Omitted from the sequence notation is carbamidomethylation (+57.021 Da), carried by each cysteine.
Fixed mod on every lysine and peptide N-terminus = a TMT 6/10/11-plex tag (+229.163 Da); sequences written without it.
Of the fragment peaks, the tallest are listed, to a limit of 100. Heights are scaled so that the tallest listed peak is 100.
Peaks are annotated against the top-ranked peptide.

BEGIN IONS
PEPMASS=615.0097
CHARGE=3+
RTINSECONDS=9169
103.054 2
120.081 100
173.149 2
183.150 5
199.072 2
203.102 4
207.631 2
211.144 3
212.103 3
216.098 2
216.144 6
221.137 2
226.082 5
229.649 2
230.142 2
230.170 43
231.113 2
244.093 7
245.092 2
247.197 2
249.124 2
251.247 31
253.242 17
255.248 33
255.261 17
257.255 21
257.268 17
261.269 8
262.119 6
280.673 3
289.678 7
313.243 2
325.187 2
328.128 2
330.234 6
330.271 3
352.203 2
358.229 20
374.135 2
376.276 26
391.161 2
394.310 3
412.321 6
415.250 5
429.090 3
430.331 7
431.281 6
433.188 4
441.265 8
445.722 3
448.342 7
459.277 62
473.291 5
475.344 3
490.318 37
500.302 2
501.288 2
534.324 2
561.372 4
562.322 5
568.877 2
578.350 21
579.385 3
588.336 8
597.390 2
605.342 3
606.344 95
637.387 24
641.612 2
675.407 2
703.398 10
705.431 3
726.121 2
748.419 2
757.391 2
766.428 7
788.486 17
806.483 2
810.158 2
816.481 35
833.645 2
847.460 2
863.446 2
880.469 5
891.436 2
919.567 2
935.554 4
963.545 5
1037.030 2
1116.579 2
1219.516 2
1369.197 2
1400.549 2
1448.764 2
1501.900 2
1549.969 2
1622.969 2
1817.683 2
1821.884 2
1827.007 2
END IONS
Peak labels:
y1	376.28
y2	490.32
y3	637.39
y4	766.43
y5	880.47
b1	358.23
b2	459.28
b3	606.34
b4	703.40
b5	816.48
b6	963.55
y2-17	473.29
y4-18	748.42
y5-17	863.45
b2-18	441.27
b3-18	588.34
a1	330.23
a2	431.28
a3	578.35
a4	675.41
a5	788.49
a6	935.55
PL-28 internal	183.15
PL internal	211.14
NE-28 internal	216.10
NE-18 internal	226.08
TF-18 internal	231.11
NE internal	244.09
TF internal	249.12
FN internal	262.12
FNE internal	391.16
immonium F	120.08
cleaved tag	230.17
Sequence: QTFPLFNEFNK
Conf.: almost certain, 99%
Chemical formula: C82[13C]8H133N17[15N]2O22
Monoisotopic mass: 1842.0082 Da
Precursor error: -0.5 ppm
Share of listed intensity explained: 66%
Bond coverage: 10 of 10
Organism: Cyprinodon variegatus
Neutral mass: 1842.007 Da
Stretches of unproven order: none

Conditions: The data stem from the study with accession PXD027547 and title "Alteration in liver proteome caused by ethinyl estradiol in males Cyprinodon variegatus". Source species: Cyprinodon variegatus. Experimental condition: run type: fraction series; material: liver; sex: male; TMT mix: 5 ethinyl estradiol 100 ng/L pools and 5 solvent control (DMSO) pools; time: 7 days exposure. Cleaved with trypsin. Mass spectrometer: LTQ Orbitrap Elite.